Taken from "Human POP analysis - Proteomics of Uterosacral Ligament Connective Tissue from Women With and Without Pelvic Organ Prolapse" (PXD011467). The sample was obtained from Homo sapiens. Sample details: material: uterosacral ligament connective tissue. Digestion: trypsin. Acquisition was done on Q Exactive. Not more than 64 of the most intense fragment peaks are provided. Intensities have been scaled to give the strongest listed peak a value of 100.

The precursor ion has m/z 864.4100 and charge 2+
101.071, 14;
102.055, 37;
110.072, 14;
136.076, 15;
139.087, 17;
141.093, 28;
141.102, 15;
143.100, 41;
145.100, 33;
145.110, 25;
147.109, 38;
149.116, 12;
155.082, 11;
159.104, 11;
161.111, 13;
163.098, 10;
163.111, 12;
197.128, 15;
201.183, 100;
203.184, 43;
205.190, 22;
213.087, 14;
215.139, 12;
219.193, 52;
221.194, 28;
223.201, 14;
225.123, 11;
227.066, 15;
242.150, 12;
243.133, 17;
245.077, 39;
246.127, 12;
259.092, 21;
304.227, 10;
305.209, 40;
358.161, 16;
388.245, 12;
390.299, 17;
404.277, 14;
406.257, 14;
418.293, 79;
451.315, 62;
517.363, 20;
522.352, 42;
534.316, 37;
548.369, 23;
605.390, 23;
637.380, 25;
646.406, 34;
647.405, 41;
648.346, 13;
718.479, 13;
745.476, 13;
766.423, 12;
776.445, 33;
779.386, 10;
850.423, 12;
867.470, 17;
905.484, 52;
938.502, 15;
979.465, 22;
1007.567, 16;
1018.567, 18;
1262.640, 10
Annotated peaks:
b1	404.277
b3	648.346
b4	779.386
b5	850.423
b6	979.465
y2-NH3	245.077
y3-NH3	358.161
E immonium	102.055
cleaved tag	305.209
Plausible peptides:
- (itraq8)-VEDMAELTC(cam)LNE [leaning, 65%]
Precursor neutral mass: 1726.805 Da